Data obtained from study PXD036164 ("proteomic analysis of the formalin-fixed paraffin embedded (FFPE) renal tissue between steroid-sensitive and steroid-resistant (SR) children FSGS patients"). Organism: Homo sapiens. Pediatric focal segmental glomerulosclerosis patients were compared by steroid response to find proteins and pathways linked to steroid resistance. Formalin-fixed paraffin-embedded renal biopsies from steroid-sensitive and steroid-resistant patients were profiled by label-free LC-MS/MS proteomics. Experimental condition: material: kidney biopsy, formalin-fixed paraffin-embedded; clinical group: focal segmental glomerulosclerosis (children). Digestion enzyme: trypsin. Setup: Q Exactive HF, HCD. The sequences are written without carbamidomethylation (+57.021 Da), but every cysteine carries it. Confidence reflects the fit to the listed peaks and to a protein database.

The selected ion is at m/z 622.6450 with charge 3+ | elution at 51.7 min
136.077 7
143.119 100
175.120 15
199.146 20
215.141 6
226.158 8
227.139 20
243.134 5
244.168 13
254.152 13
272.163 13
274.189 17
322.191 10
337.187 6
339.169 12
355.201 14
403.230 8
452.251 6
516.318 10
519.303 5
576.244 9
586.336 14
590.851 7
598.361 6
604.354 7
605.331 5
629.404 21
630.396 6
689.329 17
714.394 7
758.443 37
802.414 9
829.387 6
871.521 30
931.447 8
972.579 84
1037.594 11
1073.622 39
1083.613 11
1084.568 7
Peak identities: 175.120 is y1 | 576.244 is b4 | 689.329 is b5 | 802.414 is b6
Best candidate: (fo)-RFDEILEASDGIM(ox)VAR [unlikely, 30%]